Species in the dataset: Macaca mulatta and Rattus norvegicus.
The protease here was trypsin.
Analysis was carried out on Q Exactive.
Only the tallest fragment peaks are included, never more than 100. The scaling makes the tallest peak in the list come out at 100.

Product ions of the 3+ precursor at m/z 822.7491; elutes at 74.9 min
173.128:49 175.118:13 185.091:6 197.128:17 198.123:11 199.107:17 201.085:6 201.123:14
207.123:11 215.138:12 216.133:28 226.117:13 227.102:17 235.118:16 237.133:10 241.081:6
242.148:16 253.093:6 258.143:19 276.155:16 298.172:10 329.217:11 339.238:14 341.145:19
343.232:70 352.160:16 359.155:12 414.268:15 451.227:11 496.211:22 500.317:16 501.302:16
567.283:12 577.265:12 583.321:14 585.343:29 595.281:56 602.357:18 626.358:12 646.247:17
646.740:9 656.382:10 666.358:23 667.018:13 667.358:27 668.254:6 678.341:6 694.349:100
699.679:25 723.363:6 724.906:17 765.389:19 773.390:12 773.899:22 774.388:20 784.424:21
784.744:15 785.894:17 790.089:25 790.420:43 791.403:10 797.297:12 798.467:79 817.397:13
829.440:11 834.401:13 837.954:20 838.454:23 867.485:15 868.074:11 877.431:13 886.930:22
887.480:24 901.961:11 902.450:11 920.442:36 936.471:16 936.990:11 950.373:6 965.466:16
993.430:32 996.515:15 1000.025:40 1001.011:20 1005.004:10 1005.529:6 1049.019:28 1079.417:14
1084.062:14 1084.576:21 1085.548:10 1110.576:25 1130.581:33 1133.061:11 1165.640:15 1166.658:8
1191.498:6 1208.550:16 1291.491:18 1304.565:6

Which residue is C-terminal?
Lysine, i.e. K.

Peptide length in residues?
It contains 22 residues.

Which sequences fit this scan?
  DKDHVVPEPLKNES[Phospho]PVTSAPVK, 99%

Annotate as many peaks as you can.
- 694.349: b6
- 798.467: y8
- 343.232: y3
- 595.281: b5
- 173.128: internal-VT-CO
- 790.420: p-H3PO4^3 isotope
- 920.442: b8
- 1130.581: b10
- 216.133: a2
- 790.089: p-H3PO4^3
- 1110.576: y11-H3PO4
- 887.480: y17-H3PO4^2
- 838.454: y16-H3PO4^2 isotope
- 666.358: a6
- 496.211: b4
- 886.930: y16^2
- 773.899: y14^2
- 837.954: y16-H3PO4^2
- 765.389: y14-NH3^2
- 341.145: b3-H2O
- 227.102: b2-NH3
- 724.906: y14-H3PO4^2
- 197.128: internal-VP
- 785.894: b14-H3PO4^2
- 352.160: internal-DHV
- 501.302: y5
- 1208.550: y11
- 936.471: y17^2
- 242.148: y5-H2O^2
- 965.466: y9
- 867.485: y9-H3PO4
- 414.268: y4
- 201.123: internal-VT
- 339.238: internal-PLK
- 226.117: b2-H2O
- 773.390: b7-H2O
- 567.283: a5
- 577.265: b5-H2O
- 359.155: b3
- 451.227: internal-DHVV
- 791.403: b7
- 237.133: internal-HV
- 298.172: internal-PVT
- 253.093: internal-DH
- 678.341: b12-NH3^2